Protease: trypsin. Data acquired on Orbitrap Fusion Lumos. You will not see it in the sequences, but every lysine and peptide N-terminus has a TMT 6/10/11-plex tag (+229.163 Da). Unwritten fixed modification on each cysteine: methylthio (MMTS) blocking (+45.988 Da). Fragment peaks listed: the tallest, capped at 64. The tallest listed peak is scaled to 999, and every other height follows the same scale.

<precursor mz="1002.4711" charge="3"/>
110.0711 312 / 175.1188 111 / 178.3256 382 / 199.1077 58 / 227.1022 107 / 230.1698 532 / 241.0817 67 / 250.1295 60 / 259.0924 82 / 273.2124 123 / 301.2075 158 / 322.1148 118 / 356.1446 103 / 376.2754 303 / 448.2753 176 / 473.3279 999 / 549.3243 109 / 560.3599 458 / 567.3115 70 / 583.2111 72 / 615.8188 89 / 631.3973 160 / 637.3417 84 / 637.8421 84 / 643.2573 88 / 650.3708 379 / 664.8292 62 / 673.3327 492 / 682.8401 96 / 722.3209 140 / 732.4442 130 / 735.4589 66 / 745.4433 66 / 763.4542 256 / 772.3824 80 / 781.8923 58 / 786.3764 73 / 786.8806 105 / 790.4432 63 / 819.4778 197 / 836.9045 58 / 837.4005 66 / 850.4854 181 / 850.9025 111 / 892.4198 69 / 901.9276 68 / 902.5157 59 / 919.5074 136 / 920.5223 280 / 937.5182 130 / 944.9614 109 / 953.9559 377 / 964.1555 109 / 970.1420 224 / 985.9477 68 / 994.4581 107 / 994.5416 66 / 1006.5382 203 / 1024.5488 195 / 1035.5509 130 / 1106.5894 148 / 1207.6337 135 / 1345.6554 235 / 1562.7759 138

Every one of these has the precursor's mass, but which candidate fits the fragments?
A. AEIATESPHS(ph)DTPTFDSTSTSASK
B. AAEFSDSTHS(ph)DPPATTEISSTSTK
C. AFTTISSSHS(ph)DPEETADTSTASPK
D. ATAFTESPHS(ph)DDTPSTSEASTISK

It is C, AFTTISSSHS(ph)DPEETADTSTASPK. The matched b and y ions number 3 for A, 2 for B, 21 for C and 2 for D.

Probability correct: 95%
Labelled peaks: 110.07 = imm(H), 199.11 = internal PE-CO, 227.10 = internal PE, 230.17 = tag ion, 241.08 = internal EE-H2O, 259.09 = internal EE, 273.21 = a1+, 301.21 = b1+, 356.14 = internal PEE, 376.28 = y1+, 448.28 = b2+, 473.33 = y2+, 549.32 = b3+, 560.36 = y3+, 615.82 = b10-H3PO4++, 631.40 = y4+, 643.26 = internal PEETAD, 650.37 = b4+, 673.33 = b11-H3PO4++, 722.32 = b11++, 732.44 = y5+, 735.46 = a5+, 745.44 = b5-H2O+, 763.45 = b5+, 781.89 = y13++, 786.38 = b13-H3PO4++, 786.88 = b13-H3PO4++ M+1, 819.48 = y6+, 850.49 = b6+, 850.90 = b14-H3PO4++, 902.52 = y7-H2O+, 919.51 = b7-H2O+, 920.52 = y7+, 937.52 = b7+, 994.46 = b17-H3PO4++, 1006.54 = b8-H2O+, 1024.55 = b8+, 1035.55 = y8+, 1106.59 = y9+, 1207.63 = y10+, 1345.66 = b11-H3PO4+, 1562.78 = y13+